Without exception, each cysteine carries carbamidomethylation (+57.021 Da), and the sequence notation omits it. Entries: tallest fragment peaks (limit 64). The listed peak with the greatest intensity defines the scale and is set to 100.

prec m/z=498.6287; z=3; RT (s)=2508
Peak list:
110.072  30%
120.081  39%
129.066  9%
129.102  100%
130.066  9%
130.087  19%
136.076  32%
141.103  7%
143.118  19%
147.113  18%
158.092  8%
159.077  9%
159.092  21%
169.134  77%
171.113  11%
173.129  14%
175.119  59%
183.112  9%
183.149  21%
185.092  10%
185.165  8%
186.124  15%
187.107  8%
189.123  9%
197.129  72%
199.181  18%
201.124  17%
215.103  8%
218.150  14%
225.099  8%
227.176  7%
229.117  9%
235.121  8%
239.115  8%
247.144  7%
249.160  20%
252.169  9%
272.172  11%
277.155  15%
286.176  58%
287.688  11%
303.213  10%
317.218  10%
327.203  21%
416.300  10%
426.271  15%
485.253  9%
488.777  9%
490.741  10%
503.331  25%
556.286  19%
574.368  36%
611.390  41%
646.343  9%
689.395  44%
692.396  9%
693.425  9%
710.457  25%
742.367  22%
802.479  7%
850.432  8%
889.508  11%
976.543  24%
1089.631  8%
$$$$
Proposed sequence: KYLLSSLDASLKR
Estimated confidence: 99%
Lower-ranked matches: none found
Modified residues: none
Formula: C67H116N18O20
Backbone bonds with an ion: 10 of 12
From protein: L-glyceraldehyde 3-phosphate reductase (mgrA, A0ABY6IAX9)
Position in protein: 118-130
Protein's organism: Streptomyces peucetius
Precursor neutral mass: 1492.864 Da
Explained peaks: 175.119 y1 | 689.395 y6 | 574.368 y5 | 136.076 immonium Y | 503.331 y4 | 976.543 y9 | 287.688 y5++ | 889.508 y8 | 416.300 y3 | 303.213 y2 | 692.396 b6 | 488.777 y9++ | 252.169 y4++ | 158.092 y1-NH3 | 1089.631 y10 | 802.479 y7

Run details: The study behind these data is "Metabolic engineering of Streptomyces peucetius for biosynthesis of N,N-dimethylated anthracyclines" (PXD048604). Sample from Streptomyces peucetius subsp. caesius. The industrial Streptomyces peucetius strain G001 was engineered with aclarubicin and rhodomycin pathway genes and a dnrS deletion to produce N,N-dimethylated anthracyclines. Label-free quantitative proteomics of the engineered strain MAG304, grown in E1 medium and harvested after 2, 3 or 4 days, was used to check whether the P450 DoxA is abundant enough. Digested with trypsin. Instrument used: Q Exactive HF. Fragmentation used: HCD.